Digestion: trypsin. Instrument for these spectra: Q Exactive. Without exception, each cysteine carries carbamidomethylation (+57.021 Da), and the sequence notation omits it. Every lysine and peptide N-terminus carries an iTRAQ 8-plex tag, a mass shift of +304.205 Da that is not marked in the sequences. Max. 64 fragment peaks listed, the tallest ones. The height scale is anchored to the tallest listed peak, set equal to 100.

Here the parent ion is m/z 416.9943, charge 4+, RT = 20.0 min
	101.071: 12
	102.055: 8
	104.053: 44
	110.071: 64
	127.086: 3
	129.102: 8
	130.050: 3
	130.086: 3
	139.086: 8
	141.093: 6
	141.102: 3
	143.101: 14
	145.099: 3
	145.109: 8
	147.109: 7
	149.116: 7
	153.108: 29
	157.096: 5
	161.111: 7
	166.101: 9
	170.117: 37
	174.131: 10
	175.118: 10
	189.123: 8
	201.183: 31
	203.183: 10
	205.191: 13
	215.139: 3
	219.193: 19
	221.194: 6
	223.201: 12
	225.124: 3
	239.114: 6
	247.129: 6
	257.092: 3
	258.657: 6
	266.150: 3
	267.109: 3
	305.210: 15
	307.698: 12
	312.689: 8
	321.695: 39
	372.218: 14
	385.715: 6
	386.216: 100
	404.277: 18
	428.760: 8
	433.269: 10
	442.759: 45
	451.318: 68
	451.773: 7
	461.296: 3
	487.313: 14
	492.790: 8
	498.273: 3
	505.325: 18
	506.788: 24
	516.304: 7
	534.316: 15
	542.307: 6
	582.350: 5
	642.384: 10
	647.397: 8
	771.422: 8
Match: VTHELQAMK
Reliability: confident
Calculated monoisotopic mass: 1663.9541 Da
Mass error: -3.6 ppm
Matched intensity: 56%
Cleavages seen: 8 of 8
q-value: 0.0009
Measured neutral mass: 1663.948 Da
Fragment annotation:
mz,ion
101.071,imm Q
102.055,imm E
104.053,imm M
110.071,imm H
239.114,internal TH
267.109,internal HE
305.210,intact tag
312.689,b3-H2O++
321.695,b3++
386.216,b4++
404.277,b1
442.759,b5++
451.318,y1
487.313,b2-H2O
498.273,b6-NH3++
505.325,b2
506.788,b6++
542.307,b7++
582.350,y2
642.384,b3
771.422,b4